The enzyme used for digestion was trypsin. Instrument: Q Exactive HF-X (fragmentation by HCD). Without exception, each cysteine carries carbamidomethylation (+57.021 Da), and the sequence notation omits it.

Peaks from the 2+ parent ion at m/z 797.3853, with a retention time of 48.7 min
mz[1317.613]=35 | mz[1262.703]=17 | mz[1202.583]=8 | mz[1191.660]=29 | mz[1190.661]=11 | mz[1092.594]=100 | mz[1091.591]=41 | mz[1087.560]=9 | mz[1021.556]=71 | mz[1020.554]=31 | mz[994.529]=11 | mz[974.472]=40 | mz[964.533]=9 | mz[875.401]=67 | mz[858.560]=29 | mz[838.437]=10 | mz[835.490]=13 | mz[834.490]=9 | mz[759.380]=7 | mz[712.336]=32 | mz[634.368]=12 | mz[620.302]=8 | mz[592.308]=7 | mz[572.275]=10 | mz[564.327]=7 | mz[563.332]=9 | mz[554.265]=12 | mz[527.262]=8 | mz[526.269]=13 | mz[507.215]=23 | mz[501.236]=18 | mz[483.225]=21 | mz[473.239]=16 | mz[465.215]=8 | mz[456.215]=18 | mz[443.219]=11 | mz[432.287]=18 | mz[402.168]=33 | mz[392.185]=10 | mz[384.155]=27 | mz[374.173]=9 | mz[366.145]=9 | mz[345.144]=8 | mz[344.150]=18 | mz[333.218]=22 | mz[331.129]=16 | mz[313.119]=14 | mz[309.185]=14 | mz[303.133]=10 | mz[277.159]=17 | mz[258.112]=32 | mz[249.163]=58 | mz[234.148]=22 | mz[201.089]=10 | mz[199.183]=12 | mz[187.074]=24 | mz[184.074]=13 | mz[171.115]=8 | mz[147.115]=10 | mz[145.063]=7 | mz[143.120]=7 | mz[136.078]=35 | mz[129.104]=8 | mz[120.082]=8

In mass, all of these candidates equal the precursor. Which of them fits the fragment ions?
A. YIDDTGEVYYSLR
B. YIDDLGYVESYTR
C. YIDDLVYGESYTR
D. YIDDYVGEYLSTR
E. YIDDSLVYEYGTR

Select C (YIDDLVYGESYTR). b and y ions matched to peaks: 6 for A, 9 for B, 11 for C, 6 for D and 6 for E.

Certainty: 99%
Peak assignments:
526.27,y4
712.34,y6
875.40,y7
974.47,y8
1087.56,y9
1202.58,y10
1317.61,y11
277.16,b2
392.19,b3
507.22,b4
620.30,b5
374.17,b3-H2O
249.16,a2
592.31,a5
344.15,internal IDD
443.22,internal DDLV
136.08,imm(Y)
Probable second peptide in the scan: GSGEAVAGETVAMVVSK (2+, m/z 796.42): b2 145.06, y1 147.12, y2 234.15, b4 331.13, y3 333.22, b5 402.17, y4 432.29, b6 501.24, y5 563.33, b7 572.28, y6 634.37, y8 834.49, y10 1020.55, y11 1091.59, y12 1190.66